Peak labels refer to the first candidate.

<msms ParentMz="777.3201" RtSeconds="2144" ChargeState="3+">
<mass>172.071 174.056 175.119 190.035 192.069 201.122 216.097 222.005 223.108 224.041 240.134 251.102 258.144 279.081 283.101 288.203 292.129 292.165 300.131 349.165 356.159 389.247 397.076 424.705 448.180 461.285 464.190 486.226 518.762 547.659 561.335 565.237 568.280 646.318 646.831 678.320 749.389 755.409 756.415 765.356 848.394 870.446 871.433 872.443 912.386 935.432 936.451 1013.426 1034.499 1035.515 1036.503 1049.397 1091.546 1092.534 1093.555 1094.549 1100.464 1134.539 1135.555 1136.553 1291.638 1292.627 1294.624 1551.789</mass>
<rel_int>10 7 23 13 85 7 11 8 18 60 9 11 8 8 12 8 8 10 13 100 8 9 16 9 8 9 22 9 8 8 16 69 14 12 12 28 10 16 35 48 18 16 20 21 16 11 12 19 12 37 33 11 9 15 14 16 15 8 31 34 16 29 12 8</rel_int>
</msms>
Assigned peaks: 175.119 y1 +R; 349.165 y2 +C(pam); 464.190 y3 +D; 565.237 y4 +T; 678.320 y5 +I; 765.356 y6 +S; 912.386 y7 +M(ox); 1013.426 y8 +T; 1100.464 y9 +S; 172.071 b2 +NG; 300.131 b3 +Q; 848.394 y7-CH4SO; 448.180 y7-NH3++; 283.101 b3-NH3; 1049.397 b9-H2O
Suggested sequence: NGQTNC(pam)YQSYSTM(ox)SITDC(pam)R [high]
Formula: C92H144N28O37S3; Precursor error: -1.1 ppm; Explained intensity: 34%; Bonds covered: 11 of 18; Order taken from the database: N1-G2, T4-Y10

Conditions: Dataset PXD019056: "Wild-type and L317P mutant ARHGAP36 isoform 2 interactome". The analysed material came from Mus musculus. Protein digestion was performed with trypsin.